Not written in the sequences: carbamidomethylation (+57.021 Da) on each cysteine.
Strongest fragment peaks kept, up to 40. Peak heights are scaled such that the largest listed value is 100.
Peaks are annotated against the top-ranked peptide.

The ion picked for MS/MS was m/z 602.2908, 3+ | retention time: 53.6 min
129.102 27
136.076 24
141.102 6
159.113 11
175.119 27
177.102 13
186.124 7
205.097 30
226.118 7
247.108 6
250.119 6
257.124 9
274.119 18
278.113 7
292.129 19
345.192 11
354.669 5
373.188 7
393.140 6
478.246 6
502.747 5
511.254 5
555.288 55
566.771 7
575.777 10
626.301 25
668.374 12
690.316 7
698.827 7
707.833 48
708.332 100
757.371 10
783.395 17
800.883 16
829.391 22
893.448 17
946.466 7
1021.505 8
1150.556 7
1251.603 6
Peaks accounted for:
y1: 175.119
y6: 708.332
y6++: 354.669
y8: 893.448
y9: 1021.505
y9++: 511.254
y10: 1150.556
y10++: 575.777
y11: 1251.603
y11++: 626.301
y12++: 707.833
y13++: 757.371
y14++: 800.883
y15++: 829.391
b2: 205.097
b3: 292.129
y4-NH3++: 247.108
y6-H2O: 690.316
y9-NH3++: 502.747
y10-H2O++: 566.771
y12-H2O++: 698.827
b3-H2O: 274.119
b4-H2O: 373.188
a2: 177.102
internal GK: 186.124
imm(Y): 136.076
Proposed peptide: FGSVYTEQGKPTGYDR
Assignment confidence: 0.99
Alternative assignments: none found
Molecular formula: C80H117N21O27
Mass error: +4.3 ppm
Share of listed intensity explained: 71%
Bonds covered: 10 of 15
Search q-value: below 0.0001
From protein: Dolichyl-diphosphooligosaccharide--protein glycosyltransferase subunit STT3A (NEMVEDRAFT_v1g180767, A7RQD2)
Residues: 657-672
Protein's organism: Nematostella vectensis

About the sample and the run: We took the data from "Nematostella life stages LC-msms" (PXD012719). The sample was taken from Nematostella vectensis. The sample was digested using trypsin. Acquired on Q Exactive with HCD.